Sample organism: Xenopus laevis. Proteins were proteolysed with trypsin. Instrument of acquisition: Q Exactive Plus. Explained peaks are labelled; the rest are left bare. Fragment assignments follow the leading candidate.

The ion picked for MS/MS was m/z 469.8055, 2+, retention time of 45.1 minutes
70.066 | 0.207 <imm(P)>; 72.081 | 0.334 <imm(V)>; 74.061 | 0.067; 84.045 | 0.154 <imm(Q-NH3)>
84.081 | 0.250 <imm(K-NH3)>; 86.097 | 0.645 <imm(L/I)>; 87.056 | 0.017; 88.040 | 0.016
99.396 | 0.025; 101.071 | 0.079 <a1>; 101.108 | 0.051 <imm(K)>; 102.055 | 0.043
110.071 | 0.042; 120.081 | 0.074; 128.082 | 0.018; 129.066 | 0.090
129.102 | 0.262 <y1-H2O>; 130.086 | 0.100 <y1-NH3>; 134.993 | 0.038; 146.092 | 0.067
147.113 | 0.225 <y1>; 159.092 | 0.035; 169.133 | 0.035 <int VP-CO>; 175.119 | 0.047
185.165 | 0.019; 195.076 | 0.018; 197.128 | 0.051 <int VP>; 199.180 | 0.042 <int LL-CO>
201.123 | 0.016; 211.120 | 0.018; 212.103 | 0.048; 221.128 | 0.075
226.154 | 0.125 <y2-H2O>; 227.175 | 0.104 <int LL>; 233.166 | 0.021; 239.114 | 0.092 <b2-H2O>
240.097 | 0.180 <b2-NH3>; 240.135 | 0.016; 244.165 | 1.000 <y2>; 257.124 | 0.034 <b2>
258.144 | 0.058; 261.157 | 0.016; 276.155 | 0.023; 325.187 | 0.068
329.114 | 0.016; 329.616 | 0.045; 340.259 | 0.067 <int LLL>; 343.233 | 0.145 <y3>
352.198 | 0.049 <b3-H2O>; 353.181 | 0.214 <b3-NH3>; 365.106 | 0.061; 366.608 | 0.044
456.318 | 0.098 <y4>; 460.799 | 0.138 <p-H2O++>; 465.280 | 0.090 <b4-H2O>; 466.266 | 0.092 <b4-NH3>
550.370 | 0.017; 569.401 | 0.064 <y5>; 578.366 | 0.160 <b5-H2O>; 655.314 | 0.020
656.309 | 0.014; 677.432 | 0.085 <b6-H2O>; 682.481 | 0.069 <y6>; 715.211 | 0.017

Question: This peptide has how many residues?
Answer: It has 8 residues.

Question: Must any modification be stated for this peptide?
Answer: No, none to report.

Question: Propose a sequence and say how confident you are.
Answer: QQLLLVPK - confident

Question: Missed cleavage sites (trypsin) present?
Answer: Missed cleavages: none.

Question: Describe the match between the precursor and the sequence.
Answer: Theoretical m/z = 469.8053, thus error = +0.4 ppm.

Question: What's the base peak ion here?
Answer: Peak at m/z 244.165, assigned y2: the last 2 residues (PK), charge 1+.

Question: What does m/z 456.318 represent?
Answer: mz=456.318; ion=y4; description=the last 4 residues (LVPK), charge 1+